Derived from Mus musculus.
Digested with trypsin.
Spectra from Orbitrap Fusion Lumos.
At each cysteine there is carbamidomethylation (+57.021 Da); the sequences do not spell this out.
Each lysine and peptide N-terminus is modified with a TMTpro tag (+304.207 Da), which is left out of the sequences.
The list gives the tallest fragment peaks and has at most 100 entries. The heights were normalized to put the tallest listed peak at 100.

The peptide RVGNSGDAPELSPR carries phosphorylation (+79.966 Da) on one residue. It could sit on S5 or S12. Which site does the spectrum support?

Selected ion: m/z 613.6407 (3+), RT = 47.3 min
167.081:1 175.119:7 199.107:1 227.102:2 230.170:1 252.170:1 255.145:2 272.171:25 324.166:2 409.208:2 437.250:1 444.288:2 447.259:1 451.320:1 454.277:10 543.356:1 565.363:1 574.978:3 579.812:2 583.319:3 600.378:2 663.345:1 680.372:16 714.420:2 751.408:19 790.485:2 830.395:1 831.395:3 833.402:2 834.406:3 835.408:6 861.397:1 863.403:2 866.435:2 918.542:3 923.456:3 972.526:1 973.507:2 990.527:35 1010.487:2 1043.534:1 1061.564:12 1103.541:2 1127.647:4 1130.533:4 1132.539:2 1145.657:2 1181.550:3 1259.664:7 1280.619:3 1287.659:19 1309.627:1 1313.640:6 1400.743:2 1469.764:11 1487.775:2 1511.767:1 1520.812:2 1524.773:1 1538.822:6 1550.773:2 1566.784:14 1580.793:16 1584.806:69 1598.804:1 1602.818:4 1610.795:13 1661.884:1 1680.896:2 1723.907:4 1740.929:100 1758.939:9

Putting the modification on S12 matches b7+ at 990.527, b8+ at 1061.564 and b10+ at 1287.659; putting it on S5 does not. The site is S12: RVGNSGDAPELS(ph)PR.

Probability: 0.99
Interpreted peaks:
175.119,y1+
272.171,y2+
990.527,b7+
1061.564,b8+
579.812,b9++
1287.659,b10+
1400.743,b11+
255.145,y2-NH3+
454.277,y4-H3PO4+
583.319,y5-H3PO4+
680.372,y6-H3PO4+
751.408,y7-H3PO4+
866.435,y8-H3PO4+
923.456,y9-H3PO4+
1010.487,y10-H3PO4+
1181.550,y12-H3PO4+
1280.619,y13-H3PO4+
543.356,b2-NH3+
600.378,b3-NH3+
714.420,b4-NH3+
973.507,b7-NH3+
1469.764,b12-H3PO4+
1259.664,a10+